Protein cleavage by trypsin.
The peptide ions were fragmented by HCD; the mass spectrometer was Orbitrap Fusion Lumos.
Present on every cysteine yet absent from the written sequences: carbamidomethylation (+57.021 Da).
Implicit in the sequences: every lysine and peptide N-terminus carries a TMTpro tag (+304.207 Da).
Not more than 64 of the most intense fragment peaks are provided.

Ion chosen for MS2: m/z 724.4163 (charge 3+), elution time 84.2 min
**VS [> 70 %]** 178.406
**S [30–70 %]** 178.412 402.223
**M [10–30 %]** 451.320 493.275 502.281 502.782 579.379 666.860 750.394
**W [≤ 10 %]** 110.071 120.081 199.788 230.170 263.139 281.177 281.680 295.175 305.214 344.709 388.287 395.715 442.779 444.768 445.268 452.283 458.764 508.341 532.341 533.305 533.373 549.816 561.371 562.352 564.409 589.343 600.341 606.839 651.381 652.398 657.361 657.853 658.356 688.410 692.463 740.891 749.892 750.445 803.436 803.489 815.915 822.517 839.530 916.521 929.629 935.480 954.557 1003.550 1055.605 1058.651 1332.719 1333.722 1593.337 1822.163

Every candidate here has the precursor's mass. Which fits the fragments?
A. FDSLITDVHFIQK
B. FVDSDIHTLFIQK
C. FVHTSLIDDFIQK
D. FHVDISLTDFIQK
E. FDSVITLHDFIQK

D
Match counts for b and y ions: 7 for A, 8 for B, 10 for C, 19 for D and 8 for E.

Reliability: 0.99
Annotated peaks: H immonium (110.071); F immonium (120.081); y2-17^2 (281.680); b2^2 (295.175); tag ion (305.214); b3^2 (344.709); b4^2 (402.223); y1 (451.320); b1 (452.283); b5^2 (458.764); b6-18^2 (493.275); b6^2 (502.281); b6^2 iso1 (502.782); b7-18^2 (549.816); y2-18 (561.371); y2-17 (562.352); y2 (579.379); b2 (589.343); b8-18^2 (600.341); b9-18^2 (657.853); b9^2 (666.860); b3 (688.410); y3 (692.463); b4 (803.436); y4 (839.530); b5 (916.521); y5 (954.557); b6 (1003.550); y6 (1055.605); b9 (1332.719); b9 iso1 (1333.722)